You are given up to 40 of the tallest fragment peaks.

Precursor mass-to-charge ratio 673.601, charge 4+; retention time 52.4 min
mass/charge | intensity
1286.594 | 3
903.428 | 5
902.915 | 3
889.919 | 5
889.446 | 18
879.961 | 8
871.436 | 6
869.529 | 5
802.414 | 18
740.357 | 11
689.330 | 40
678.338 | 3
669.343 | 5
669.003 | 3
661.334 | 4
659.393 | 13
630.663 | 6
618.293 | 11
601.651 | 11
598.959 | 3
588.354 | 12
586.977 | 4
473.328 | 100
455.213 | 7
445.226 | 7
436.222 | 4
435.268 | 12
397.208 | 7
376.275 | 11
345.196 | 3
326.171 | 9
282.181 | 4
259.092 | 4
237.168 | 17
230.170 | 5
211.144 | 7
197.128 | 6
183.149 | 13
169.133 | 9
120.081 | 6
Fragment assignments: 376.28 y1 +K(tmt) | 473.33 y2 +P | 237.17 y2++ | 588.35 y3 +D | 659.39 y4 +A | 869.53 y6 +PI | 435.27 y6++ | 345.20 b1 +(tmt)-D | 618.29 b4 +ESG | 689.33 b5 +A | 802.41 b6 +L | 889.45 b7 +S | 871.44 b7-H2O | 661.33 a5 | 669.34 prec-NH3++++ | 169.13 int(PV-CO) | 183.15 int(PI-CO) | 197.13 int(PV) | 211.14 int(PI) | 282.18 int(PIA) | 397.21 int(PIAD) | 230.17 tag ion
Interpretation: (tmt)-DESGALSPVEEALVGTPIADPK(tmt) with a calcium ion in place of two protons (+37.947 Da) (unlocalised), probability 0.40
Observed mass: 2690.375 Da

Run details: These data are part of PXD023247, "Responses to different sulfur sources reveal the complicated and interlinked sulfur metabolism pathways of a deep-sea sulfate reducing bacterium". This sample is of Oceanidesulfovibrio marinus origin. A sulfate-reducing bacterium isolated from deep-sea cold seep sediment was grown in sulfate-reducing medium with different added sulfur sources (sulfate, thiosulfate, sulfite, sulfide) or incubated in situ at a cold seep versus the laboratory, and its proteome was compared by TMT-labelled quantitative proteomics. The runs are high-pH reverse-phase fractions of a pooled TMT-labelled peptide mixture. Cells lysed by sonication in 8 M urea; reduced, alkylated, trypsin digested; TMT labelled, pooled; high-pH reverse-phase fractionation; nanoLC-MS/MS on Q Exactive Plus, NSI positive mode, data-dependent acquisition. Conditions of this sample: run type: fraction series; strain: CS1; material: cells. Proteins were digested with trypsin. These are HCD spectra acquired on Q Exactive Plus.